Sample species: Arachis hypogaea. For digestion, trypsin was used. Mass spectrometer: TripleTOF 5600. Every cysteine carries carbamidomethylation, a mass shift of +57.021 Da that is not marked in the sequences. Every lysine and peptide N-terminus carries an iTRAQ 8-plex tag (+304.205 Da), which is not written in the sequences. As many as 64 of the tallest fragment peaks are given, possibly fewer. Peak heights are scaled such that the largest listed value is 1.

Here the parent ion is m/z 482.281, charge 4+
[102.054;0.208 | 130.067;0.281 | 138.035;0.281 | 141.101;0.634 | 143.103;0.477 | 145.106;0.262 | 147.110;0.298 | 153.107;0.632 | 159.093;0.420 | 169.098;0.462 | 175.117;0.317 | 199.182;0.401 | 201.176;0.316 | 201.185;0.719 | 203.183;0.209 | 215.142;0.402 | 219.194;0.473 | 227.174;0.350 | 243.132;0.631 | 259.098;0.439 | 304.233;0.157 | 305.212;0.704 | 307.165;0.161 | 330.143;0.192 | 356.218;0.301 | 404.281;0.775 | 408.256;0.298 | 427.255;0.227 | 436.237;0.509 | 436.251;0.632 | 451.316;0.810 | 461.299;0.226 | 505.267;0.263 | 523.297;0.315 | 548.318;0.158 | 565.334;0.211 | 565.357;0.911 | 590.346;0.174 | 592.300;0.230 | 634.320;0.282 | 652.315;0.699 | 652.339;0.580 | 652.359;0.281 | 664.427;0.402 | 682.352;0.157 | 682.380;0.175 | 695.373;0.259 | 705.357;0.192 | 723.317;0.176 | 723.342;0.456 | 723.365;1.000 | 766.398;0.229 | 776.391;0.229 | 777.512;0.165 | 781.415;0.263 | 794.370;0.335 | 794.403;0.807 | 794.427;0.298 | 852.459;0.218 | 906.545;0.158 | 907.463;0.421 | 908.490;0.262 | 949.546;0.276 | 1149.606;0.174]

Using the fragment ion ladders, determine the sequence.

The neutral mass calculated from the precursor m/z 482.281 and charge 4+ is 1925.095 Da.

y series, read from the C-terminus, beginning at water plus a proton (19.018):
y1 451.316: +432.298 = K(+304.21)
y2 565.357: +114.041 = N
y3 664.427: +99.070 = V
y4 777.512: +113.085 = L/I
y5 906.545: +129.033 = E
Mass difference, last y ion to MH+: 1019.56 = a stretch of undetermined residues

We read the b series from the N-terminus, starting from a proton (1.007):
b1 436.251: +435.244 = M with the terminal +304.21
b3 652.339: +216.088 = a gap that fits D + T, or E + S (order open)
b4 723.365: +71.026 = A
b5 794.403: +71.038 = A
b 1149.606: +355.203 = a stretch of undetermined residues

b 794.403 plus y 906.545 differs from the neutral mass plus two protons by 226.16 = a mass that would fit L/I + L/I

Partial sequence: M(216.088 Da)AA(226.16 Da)ELVNK. L = Leu or Ile.

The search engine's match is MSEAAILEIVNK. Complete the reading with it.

216.088: SE, 216.075 by calculation
226.16: IL, 226.168 by calculation
The peptide's calculated mass is 1925.112 Da.

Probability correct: 0.99
Annotation:
imm. E 102.054
intact tag 305.212
int ILE 356.218
a1 408.256
int AILE 427.255
b1 436.251
y1 451.316
b2-H2O 505.267
y2 565.357
b3-H2O 634.320
b3 652.339
y3 664.427
b4-H2O 705.357
b4 723.365
b5-H2O 776.391
y4 777.512
b5 794.403
y5 906.545
b8 1149.606